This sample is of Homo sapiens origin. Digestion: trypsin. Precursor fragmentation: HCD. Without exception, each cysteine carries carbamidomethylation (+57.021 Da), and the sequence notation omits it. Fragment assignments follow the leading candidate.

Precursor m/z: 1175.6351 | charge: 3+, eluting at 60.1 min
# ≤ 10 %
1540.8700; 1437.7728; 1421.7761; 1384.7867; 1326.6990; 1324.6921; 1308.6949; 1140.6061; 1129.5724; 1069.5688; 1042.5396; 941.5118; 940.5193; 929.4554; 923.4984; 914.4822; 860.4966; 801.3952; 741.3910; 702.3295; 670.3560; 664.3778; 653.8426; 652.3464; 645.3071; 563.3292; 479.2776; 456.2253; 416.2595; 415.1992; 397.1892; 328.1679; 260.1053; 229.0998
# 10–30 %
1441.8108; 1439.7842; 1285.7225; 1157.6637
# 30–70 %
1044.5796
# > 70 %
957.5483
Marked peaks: 229.0998 PM internal, 260.1053 b2, 328.1679 PMV internal, 415.1992 PMVS internal, 416.2595 y3, 456.2253 b4, 479.2776 y8 2+, 563.3292 y4, 645.3071 PMVSMV internal, 652.3464 b6-H2O, 664.3778 y5, 670.3560 b6, 741.3910 b7, 860.4966 y7, 923.4984 b9-H2O, 940.5193 y8-NH3, 941.5118 b9, 957.5483 y8, 1044.5796 y9, 1069.5688 b10, 1140.6061 b11, 1157.6637 y10, 1285.7225 y11, 1308.6949 b13-H2O, 1326.6990 b13, 1384.7867 y12, 1421.7761 b14-H2O, 1439.7842 b14, 1441.8108 y13, 1540.8700 y14
Candidates, best first: {"MQPVTIASLQASVLPMVSMVGVQLSPPVTFQLR": "99%"}
Mods: none
Error: -3.8 ppm
Matched intensity: 87%
Backbone bonds with an ion: 20 of 32
Protein: Nucleoplasmin-2 (NPM2, Q86SE8)
Position in protein: 75-107
Measured neutral mass: 3523.883 Da